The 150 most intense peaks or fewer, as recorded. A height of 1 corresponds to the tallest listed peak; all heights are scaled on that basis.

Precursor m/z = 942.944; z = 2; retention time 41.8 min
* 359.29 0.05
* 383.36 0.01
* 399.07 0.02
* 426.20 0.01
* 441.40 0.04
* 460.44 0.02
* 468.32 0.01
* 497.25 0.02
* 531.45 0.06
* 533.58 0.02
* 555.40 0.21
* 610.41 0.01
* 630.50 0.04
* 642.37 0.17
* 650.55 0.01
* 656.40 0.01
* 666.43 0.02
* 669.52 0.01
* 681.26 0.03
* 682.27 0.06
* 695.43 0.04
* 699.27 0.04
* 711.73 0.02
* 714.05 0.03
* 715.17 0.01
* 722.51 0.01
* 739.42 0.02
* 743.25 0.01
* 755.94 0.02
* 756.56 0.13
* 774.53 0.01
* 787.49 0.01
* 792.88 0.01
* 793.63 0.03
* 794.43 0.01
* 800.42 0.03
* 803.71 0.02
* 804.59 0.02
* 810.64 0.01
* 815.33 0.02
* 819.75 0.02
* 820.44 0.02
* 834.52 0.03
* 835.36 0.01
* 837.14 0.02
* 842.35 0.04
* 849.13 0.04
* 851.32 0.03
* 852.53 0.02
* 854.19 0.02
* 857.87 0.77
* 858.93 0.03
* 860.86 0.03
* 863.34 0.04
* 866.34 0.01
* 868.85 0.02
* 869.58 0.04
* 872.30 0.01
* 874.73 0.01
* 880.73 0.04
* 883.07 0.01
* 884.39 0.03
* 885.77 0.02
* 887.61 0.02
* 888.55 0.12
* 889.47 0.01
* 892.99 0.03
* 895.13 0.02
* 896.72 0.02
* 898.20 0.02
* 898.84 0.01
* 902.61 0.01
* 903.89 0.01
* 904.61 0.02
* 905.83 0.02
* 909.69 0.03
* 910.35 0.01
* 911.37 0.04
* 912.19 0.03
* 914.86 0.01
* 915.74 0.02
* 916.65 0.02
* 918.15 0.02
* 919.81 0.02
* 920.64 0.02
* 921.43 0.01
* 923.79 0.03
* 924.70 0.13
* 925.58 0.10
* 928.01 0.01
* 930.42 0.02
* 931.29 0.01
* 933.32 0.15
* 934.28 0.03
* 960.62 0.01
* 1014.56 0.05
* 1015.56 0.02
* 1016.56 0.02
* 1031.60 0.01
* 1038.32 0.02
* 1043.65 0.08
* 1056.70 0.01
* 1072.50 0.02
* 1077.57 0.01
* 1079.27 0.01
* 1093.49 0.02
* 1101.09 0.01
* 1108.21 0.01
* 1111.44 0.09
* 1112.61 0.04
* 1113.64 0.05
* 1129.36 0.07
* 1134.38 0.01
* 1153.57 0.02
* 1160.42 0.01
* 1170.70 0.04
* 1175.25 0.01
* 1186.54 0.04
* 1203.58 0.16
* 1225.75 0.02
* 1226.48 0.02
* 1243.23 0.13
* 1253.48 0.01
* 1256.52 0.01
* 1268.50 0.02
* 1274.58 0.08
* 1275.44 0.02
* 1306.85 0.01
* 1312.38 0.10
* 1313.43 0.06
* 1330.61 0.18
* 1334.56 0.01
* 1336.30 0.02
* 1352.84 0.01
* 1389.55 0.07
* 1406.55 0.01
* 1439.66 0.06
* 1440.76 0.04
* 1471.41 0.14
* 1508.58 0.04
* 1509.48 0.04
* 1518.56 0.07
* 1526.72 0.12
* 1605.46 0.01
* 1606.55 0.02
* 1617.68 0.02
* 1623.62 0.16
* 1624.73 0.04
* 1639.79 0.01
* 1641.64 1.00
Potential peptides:
1. GLPVEDAC[+57.0215]TWNSPVDPK	firm, 99%
Modifications: carbamidomethylation on C8
Calculated monoisotopic mass: 1883.8724 Da
Intensity explained: 54%
Precursor neutral mass: 1883.873 Da
Order not fixed by the main ion series: G1-L2, P3-V4, T9-W10, P13-V14, P16-K17
What each peak is:
  359.29 y3
  555.40 y5
  642.37 y6
  756.56 y7
  1043.65 y9
  1203.58 y10
  1274.58 y11
  1389.55 y12
  695.43 y12++
  1518.56 y13
  857.87 y15++
  682.27 b7
  842.35 b8
  1129.36 b10
  1330.61 b12
  1526.72 b14
  1641.64 b15
  739.42 y7-NH3
  1186.54 y10-NH3
  1111.44 b10-H2O
  1312.38 b12-H2O
  1508.58 b14-H2O
  1623.62 b15-H2O
  1112.61 b10-H2O iso1
  1275.44 y11 iso1

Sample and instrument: The sample derives from Verticillium longisporum. Sample details: strain: Vl43; material: culture supernatant (exoproteome); medium: simulated xylem medium; time: 4 days in test medium after 4 days pre-culture. Digestion of the proteins employed trypsin. Instrument: LTQ Orbitrap Velos (fragmentation by CID). Expect fragment mass errors of up to 0.5 m/z.